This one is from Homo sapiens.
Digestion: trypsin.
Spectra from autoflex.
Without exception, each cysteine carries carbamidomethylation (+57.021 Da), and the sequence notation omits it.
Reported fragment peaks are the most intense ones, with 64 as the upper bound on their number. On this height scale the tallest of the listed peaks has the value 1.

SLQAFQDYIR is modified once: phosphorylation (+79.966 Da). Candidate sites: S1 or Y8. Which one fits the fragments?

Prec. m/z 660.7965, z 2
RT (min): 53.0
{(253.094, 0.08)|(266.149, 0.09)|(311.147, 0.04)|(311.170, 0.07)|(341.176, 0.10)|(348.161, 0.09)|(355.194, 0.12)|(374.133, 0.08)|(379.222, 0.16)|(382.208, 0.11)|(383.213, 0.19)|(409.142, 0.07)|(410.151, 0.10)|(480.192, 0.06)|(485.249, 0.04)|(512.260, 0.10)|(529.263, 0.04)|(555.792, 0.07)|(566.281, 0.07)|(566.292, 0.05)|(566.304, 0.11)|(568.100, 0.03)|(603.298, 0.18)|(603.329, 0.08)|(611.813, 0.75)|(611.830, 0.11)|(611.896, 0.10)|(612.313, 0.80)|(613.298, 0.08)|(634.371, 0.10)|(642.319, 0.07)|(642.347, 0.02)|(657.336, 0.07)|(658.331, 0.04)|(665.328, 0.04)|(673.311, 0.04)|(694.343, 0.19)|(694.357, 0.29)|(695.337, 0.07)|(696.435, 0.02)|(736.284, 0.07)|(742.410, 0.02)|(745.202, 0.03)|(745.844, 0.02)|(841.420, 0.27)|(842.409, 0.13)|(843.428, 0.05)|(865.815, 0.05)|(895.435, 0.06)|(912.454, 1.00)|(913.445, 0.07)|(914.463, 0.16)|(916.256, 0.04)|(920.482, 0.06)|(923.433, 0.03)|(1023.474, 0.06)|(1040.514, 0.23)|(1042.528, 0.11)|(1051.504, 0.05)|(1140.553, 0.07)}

With the modification on S1 there is a fit to y5 at 694.357, y6 at 841.420 and y7 at 912.454; with it on Y8 there is not. S1 bears the modification, and the peptide is S[+79.9663]LQAFQDYIR.

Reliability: very strong, 99%
Assigned peaks:
912.454  y7
612.313  precursor-H3PO4²⁺ M+1
611.813  precursor-H3PO4²⁺
694.357  y5
841.420  y6
1040.514  y8
382.208  b4-H3PO4
253.094  a2
311.170  b3-H3PO4
657.336  b6-H3PO4
895.435  y7-NH3
566.292  y4